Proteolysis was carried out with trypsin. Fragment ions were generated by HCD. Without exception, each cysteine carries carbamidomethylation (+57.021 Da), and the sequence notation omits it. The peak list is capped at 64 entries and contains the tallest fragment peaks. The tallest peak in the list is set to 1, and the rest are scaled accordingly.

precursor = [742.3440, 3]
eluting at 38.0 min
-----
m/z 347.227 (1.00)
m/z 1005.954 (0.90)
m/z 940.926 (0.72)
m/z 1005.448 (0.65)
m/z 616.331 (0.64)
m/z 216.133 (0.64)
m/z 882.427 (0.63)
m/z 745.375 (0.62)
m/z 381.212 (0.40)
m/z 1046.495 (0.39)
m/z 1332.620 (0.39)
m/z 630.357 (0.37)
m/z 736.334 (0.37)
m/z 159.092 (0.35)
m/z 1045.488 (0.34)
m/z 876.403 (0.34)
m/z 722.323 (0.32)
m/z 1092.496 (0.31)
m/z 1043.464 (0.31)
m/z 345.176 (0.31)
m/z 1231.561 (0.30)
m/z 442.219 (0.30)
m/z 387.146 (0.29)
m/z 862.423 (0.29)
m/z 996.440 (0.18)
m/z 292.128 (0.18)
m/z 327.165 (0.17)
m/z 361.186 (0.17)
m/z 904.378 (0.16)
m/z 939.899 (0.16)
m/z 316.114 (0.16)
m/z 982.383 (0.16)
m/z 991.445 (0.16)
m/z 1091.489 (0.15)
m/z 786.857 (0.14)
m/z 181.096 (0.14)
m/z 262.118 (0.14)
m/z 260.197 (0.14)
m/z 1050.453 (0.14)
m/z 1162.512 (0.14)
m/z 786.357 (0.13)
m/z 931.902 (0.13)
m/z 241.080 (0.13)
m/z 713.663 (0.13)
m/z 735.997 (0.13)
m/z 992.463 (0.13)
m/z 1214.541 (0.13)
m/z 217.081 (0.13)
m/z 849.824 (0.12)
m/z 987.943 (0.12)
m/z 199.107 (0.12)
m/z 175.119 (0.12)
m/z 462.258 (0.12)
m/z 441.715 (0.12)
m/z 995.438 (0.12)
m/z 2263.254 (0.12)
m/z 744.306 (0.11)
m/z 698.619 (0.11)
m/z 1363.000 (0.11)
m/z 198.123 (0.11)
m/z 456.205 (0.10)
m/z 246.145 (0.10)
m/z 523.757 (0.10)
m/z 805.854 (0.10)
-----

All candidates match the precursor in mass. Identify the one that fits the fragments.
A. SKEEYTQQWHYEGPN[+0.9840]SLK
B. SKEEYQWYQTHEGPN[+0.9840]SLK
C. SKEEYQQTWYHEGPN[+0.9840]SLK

Option C: SKEEYQQTWYHEGPN[+0.9840]SLK. Matched b and y ion counts: 13 for A, 13 for B and 16 for C.

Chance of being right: 0.99
Interpreted peaks: 159.092 [imm W], 198.123 [b2-18], 199.107 [b2-17], 216.133 [b2], 260.197 [y2], 292.128 [YQ internal], 327.165 [b3-18], 345.176 [b3], 347.227 [y3], 441.715 [y8^2], 456.205 [b4-18], 462.258 [y4], 616.331 [y6], 722.323 [y12-17^2], 736.334 [prec-18^3], 745.375 [y7], 786.357 [y13-17^2], 786.857 [y13-17^2 isotope], 876.403 [y14^2], 882.427 [y8], 931.902 [y15-18^2], 939.899 [b15^2], 940.926 [y15^2], 996.440 [y16-18^2], 1005.448 [y16^2], 1005.954 [y16^2 isotope], 1045.488 [y9], 1046.495 [y9 isotope], 1162.512 [b9-18], 1214.541 [y10-17], 1231.561 [y10], 1332.620 [y11]